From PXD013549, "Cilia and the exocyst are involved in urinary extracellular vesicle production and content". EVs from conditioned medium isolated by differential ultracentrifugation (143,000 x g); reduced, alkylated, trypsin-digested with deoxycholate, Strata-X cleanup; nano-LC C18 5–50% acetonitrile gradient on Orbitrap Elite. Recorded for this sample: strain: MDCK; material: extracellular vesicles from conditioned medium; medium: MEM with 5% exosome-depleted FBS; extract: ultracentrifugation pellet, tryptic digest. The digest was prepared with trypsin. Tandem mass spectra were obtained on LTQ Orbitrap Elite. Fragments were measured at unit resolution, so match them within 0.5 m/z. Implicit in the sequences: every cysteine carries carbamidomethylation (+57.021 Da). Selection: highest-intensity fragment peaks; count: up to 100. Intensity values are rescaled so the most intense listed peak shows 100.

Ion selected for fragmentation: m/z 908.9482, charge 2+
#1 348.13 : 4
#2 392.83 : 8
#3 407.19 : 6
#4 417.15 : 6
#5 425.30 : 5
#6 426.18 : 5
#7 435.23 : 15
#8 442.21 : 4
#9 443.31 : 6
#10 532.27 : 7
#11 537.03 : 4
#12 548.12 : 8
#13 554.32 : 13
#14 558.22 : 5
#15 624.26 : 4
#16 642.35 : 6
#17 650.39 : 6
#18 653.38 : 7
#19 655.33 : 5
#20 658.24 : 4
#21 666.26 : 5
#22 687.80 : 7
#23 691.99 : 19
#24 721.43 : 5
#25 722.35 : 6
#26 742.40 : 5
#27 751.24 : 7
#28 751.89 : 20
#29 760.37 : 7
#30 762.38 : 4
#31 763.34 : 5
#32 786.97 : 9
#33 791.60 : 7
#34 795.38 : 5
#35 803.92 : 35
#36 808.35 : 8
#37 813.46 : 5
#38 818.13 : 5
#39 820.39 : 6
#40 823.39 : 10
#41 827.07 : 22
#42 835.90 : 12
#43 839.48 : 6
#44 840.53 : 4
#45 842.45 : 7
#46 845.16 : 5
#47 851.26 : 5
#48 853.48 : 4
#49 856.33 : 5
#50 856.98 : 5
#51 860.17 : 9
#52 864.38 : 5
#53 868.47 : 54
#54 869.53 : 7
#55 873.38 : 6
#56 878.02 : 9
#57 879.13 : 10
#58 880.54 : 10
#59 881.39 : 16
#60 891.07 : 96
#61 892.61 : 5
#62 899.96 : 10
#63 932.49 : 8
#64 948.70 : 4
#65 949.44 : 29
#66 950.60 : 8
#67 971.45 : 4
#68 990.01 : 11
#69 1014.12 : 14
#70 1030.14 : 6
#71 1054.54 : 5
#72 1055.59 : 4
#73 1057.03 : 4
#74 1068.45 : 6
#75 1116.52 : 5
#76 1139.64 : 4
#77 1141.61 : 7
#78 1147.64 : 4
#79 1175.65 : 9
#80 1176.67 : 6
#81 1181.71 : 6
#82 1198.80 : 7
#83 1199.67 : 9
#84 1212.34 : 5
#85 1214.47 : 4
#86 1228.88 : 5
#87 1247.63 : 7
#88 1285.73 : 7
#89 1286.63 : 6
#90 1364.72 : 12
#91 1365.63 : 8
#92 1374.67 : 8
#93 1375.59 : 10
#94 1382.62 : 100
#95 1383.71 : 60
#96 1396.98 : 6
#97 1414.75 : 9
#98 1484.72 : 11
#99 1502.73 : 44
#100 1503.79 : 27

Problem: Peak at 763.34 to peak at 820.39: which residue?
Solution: A gap of 57.05 fits glycine (G), residue mass 57.02.

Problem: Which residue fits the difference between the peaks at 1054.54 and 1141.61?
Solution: It works out to 87.07, which fits serine (S) (residue mass 87.03).

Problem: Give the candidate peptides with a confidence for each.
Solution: PLSHPSGSGEPEAQQPAK, probability 99%

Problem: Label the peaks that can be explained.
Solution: 407.19: a4, 417.15: b4-H2O, 425.30: y4-H2O, 435.23: b4, 443.31: y4, 532.27: b5, 554.32: y5-NH3, 642.35: y6, 658.24: b7-H2O, 691.99: y14++, 760.37: y15++, 763.34: b8, 803.92: y16++, 820.39: b9, 835.90: b17++, 868.47: y8, 869.53: y8 isotope, 899.96: precursor-H2O++, 949.44: b10, 950.60: b10 isotope, 1054.54: y10, 1055.59: y10 isotope, 1141.61: y11, 1175.65: b12, 1176.67: b12 isotope, 1364.72: y14-H2O, 1374.67: b14, 1382.62: y14, 1383.71: y14 isotope, 1484.72: b15-H2O, 1502.73: b15, 1503.79: b15 isotope

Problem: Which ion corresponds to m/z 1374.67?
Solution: m/z 1374.67 represents b14, namely the first 14 residues (PLSHPSGSGEPEAQ), charge 1+.